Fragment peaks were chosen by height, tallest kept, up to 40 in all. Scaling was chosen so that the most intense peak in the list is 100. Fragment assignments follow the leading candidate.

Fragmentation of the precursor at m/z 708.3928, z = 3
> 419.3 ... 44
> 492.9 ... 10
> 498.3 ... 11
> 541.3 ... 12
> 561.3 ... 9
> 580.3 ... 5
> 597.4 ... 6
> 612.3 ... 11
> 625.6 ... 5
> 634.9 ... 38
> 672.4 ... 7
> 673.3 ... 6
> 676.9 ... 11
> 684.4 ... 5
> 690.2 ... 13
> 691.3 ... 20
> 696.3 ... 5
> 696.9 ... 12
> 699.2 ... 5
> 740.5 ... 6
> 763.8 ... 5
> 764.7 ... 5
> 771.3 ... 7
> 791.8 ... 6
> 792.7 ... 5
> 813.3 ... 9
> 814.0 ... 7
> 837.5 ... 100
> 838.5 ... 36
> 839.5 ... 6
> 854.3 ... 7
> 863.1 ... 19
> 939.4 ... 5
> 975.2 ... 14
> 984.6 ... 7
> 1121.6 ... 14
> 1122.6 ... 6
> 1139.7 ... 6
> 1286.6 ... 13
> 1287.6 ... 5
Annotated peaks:
mz,ion
837.5,y8
419.3,y8++
634.9,b13-H2O++
838.5,y8 isotope
863.1,y17++
975.2,b20++
1121.6,b12-H2O
1286.6,b13
541.3,y5
498.3,b5
612.3,y6
676.9,y13++
492.9,y9++
813.3,y16++
561.3,b12-H2O++
771.3,b8
984.6,y9
597.4,b6
1122.6,b12-H2O isotope
740.5,y7
1139.7,b12
791.8,b16++
684.4,b7
1287.6,b13 isotope
939.4,b10
763.8,y15++
580.3,b6-NH3
Candidates:
* NNGLVVSSPALSFPQAPVGIR, probability 0.99
Calculated mass: 2122.1535 Da
Backbone bonds with an ion: 12 of 20
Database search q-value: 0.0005
Measured neutral mass: 2122.157 Da
Order taken from the database: N1-L4, P9-A10, L11-S12, P17-I20

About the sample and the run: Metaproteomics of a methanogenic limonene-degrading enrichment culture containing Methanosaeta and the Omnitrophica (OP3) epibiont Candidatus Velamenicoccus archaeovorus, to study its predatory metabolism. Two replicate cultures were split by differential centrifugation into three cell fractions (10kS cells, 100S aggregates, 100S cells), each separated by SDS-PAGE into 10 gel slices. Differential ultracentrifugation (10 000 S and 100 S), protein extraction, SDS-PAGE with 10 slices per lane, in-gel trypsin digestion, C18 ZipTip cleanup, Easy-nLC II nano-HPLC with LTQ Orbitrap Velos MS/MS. Recorded for this sample: run type: fraction series; organism: Methanosaeta and Candidatus Velamenicoccus archaeovorus (enrichment culture); material: cells; medium: methanogenic medium with limonene as carbon source; fraction: gel slice 02. Digestion: trypsin. MS/MS on LTQ Orbitrap Velos, fragmentation by CID. Fragment masses are of low resolution, good to about 0.5 m/z.